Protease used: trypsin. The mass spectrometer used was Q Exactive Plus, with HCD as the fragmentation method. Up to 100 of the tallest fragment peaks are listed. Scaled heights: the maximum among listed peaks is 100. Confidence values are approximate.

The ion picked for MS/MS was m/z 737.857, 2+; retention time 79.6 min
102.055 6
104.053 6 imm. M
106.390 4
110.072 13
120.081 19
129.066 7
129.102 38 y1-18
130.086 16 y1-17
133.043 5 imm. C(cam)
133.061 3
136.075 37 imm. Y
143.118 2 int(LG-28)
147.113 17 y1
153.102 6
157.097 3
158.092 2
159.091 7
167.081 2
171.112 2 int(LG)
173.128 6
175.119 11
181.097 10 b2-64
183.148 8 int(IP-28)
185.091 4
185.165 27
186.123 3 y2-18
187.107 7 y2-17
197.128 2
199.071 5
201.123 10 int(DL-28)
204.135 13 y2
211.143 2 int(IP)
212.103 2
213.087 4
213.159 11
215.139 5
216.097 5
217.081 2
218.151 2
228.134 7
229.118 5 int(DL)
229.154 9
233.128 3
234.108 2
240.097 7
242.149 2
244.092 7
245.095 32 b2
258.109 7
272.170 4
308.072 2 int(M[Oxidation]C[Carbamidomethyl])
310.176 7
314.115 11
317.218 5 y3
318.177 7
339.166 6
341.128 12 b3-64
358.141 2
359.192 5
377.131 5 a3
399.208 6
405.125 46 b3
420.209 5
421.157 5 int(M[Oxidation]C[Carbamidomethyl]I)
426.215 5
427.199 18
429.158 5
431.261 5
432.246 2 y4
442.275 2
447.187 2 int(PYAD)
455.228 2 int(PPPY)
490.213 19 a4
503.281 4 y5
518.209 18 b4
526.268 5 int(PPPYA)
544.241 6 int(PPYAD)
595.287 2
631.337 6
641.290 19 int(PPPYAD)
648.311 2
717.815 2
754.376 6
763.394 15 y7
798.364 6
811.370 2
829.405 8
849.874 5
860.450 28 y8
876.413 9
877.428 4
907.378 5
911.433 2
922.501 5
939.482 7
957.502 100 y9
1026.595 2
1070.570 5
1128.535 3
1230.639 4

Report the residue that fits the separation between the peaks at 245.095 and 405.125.
Observed difference: 160.030. Matching residue: cysteine (C) with carbamidomethylation. Residue mass: 160.031.

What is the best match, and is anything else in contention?
PM[Oxidation]C[Carbamidomethyl]IPPPYADLGK (prob. 0.99)

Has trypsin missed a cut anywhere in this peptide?
Count: 0.